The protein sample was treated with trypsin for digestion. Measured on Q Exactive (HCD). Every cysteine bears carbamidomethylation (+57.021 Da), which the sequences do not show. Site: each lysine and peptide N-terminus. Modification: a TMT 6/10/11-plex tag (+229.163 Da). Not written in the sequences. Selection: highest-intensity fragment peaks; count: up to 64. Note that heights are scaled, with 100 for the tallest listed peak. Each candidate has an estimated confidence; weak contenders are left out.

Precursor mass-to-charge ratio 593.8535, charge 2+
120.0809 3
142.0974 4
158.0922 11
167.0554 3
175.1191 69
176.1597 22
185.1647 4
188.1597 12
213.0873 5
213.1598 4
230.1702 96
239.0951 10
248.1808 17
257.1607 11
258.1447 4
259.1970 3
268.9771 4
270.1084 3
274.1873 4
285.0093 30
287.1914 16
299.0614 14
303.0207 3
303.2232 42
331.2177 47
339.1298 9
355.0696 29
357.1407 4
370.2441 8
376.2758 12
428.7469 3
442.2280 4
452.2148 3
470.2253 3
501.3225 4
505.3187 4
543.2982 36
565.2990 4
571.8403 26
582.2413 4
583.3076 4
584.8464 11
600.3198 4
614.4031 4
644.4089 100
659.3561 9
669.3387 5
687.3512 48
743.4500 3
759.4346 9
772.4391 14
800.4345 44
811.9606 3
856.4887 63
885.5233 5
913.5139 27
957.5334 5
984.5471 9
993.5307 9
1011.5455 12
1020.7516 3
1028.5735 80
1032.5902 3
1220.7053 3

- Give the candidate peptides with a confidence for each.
  TPDGSLLVR
Confidence: near certain

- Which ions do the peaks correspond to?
  175.1191 [y1], 274.1873 [y2], 644.4089 [y6], 759.4346 [y7], 856.4887 [y8], 428.7469 [y8++], 331.2177 [b1], 543.2982 [b3], 600.3198 [b4], 687.3512 [b5], 800.4345 [b6], 913.5139 [b7], 158.0922 [y1-NH3], 257.1607 [y2-NH3], 370.2441 [y3-NH3], 669.3387 [b5-H2O], 303.2232 [a1], 659.3561 [a5], 772.4391 [a6], 885.5233 [a7], 584.8464 [parent-H2O++], 185.1647 [LV-CO internal], 213.0873 [PD internal], 213.1598 [LV internal], 258.1447 [GSL internal], 270.1084 [PDG internal], 357.1407 [PDGS internal], 470.2253 [PDGSL internal], 583.3076 [PDGSLL internal], 230.1702 [intact tag]